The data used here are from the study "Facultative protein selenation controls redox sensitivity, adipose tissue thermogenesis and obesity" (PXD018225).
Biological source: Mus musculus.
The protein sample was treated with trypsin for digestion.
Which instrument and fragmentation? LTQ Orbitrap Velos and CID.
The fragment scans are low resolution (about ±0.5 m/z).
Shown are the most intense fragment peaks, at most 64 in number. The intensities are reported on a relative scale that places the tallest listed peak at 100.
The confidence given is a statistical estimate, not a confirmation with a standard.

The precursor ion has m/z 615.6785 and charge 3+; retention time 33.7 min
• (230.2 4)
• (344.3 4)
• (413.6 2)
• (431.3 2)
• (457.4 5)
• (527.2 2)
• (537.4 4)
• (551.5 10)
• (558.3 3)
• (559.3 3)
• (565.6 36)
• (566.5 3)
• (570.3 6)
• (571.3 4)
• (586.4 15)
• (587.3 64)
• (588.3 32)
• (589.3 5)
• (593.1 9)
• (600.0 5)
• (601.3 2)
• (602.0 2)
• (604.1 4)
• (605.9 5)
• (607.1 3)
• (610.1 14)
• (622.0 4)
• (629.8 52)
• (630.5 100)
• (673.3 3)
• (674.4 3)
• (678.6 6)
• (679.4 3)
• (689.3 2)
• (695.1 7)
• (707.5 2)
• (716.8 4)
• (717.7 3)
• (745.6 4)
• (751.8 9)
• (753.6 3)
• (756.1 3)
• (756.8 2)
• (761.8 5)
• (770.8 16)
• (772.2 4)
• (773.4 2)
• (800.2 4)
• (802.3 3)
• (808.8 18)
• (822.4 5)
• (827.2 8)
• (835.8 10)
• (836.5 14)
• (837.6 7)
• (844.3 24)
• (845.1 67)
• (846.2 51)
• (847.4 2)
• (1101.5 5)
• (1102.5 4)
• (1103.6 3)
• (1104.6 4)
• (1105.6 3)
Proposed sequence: [+229.1629]-NLEWK[+229.1629]EPPSMR [firm, 99%]
Modified residues: a TMT 6/10/11-plex tag on the N-terminus and a TMT 6/10/11-plex tag on K5
Calculated monoisotopic mass: 1844.0020 Da
Precursor error: +6.3 ppm
Matched intensity: 53%
Bond coverage: 9 of 10
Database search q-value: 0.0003
Protein match: IgG receptor FcRn large subunit p51 (Fcgrt, Q61559)
Species: Mus musculus
Precursor neutral mass: 1844.014 Da
Order taken from the database: P8-S9
Fragment ions: 344.3 is b1, 457.4 is b2, 537.4 is y7++, 558.3 is a3, 565.6 is b5++, 586.4 is b3, 587.3 is y5, 588.3 is y5 isotope, 610.1 is prec-H2O+++, 629.8 is b6++, 630.5 is y8++, 678.6 is b7++, 751.8 is y10++, 770.8 is b9++, 827.2 is b10-H2O++, 835.8 is b10++